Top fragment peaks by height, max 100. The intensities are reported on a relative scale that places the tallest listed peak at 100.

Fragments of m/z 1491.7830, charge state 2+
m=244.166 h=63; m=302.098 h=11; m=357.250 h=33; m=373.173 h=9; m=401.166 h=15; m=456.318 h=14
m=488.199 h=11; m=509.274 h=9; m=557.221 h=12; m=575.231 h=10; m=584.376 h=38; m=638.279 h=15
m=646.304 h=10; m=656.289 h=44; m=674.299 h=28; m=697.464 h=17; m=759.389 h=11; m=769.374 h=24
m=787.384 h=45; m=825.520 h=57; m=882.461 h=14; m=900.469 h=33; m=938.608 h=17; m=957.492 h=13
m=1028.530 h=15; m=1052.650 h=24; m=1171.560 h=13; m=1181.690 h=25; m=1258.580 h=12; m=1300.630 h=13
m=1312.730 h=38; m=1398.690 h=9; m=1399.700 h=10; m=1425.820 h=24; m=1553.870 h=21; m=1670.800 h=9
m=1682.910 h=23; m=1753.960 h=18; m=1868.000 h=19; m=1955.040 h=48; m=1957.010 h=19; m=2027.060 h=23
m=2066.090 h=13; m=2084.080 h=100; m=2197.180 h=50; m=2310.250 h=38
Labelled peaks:
| m/z | ion |
|---|---|
| 244.17 | y2 +PK |
| 357.25 | y3 +L |
| 456.32 | y4 +V |
| 584.38 | y5 +Q |
| 697.46 | y6 +I |
| 825.52 | y8 +GA |
| 938.61 | y9 +I |
| 1052.65 | y10 +N |
| 1181.69 | y11 +E |
| 1312.73 | y12 +M |
| 1425.82 | y13 +L |
| 1553.87 | y14 +Q |
| 1682.91 | y15 +E |
| 1753.96 | y16 +A |
| 1868.00 | y17 +N |
| 1955.04 | y18 +S |
| 302.10 | b3 +N(deam)EG |
| 401.17 | b4 +V |
| 488.20 | b5 +S |
| 575.23 | b6 +S |
| 674.30 | b7 +V |
| 787.38 | b8 +L |
| 900.47 | b9 +L |
| 957.49 | b10 +G |
| 1028.53 | b11 +A |
| 1300.63 | b14 +SNA |
| 557.22 | b6-H2O |
| 656.29 | b7-H2O |
| 769.37 | b8-H2O |
| 882.46 | b9-H2O |
| 373.17 | a4 |
| 646.30 | a7 |
| 759.39 | a8 |
Putative peptide: N(deam)EGVSSVLLGASNAEQLMENIGAIQVLPK [0.99]
Modifications: deamidation on N1 | Monoisotopic mass: 2981.5380 Da | Precursor error: +4.5 ppm | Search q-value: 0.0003 | Species: Mus musculus

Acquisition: The sample was sourced from Mus musculus. Conditions of this sample: material: brain. The protein sample was treated with trypsin for digestion. The experiment used Q Exactive as its mass spectrometer.